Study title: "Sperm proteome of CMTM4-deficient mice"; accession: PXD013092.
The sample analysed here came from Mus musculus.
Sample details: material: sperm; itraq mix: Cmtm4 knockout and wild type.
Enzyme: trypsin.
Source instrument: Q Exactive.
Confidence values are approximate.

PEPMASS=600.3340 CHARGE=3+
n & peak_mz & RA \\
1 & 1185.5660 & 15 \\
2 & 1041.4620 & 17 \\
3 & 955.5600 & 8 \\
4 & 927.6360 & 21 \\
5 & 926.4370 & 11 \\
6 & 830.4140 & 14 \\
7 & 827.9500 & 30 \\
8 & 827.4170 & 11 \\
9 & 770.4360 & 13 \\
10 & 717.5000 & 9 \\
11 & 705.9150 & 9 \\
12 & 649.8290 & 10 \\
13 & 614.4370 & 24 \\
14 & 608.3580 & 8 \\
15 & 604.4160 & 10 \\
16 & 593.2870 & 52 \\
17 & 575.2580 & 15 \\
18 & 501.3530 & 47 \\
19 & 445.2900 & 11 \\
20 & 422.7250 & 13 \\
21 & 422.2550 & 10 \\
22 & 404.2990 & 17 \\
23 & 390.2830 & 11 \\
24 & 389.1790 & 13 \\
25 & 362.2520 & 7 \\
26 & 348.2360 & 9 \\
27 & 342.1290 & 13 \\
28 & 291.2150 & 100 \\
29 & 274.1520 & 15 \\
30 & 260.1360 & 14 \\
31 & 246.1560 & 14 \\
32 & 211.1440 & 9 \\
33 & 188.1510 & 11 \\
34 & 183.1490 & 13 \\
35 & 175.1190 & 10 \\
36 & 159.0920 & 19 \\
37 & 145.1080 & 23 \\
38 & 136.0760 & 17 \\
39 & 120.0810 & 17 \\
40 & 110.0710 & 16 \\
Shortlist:
#1 [iTRAQ4plex]-DEWLRPEDLPIK[iTRAQ4plex] (near certain, 99%)
Modified residues: an iTRAQ 4-plex tag on the N-terminus and an iTRAQ 4-plex tag on K12; Monoisotopic mass: 1797.9869 Da; Matched intensity: 62%; Organism: Mus musculus; Observed mass: 1797.980 Da
Assigned peaks:
  291.22 y1
  593.29 b8^2+
  501.35 y3
  614.44 y4
  145.11 tag ion
  159.09 immonium W
  404.30 y2
  1185.57 b8
  575.26 b3
  260.14 b1
  183.15 int. LP-28
  342.13 int. PED
  389.18 b2
  770.44 y11^2+
  422.73 b5^2+
  827.42 b5-17
  649.83 b9^2+
  211.14 int. LP
  705.92 y10^2+
  955.56 y7